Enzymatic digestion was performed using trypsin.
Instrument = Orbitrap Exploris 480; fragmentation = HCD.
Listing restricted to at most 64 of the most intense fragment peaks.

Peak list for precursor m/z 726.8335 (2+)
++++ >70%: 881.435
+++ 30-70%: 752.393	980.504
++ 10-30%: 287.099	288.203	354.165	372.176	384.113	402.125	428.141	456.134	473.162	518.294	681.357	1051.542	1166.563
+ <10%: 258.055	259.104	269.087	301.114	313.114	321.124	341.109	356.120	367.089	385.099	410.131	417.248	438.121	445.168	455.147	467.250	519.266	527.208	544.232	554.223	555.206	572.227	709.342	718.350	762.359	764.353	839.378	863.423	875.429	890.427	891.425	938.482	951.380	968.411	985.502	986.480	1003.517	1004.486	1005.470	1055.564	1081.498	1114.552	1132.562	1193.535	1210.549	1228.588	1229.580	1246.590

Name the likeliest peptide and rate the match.
EIELENKFENMG
Assignment confidence: firm

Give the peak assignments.
321.124 y3 | 354.165 b3-H2O | 372.176 b3 | 467.250 b4-H2O | 839.378 y7 | 951.380 y8-NH3 | 968.411 y8 | 985.502 b8-H2O | 986.480 b8-NH3 | 1003.517 b8 | 1081.498 y9 | 1114.552 b9-H2O | 1132.562 b9 | 1193.535 y10-NH3 | 1210.549 y10 | 1228.588 b10-H2O | 1229.580 b10-NH3 | 1246.590 b10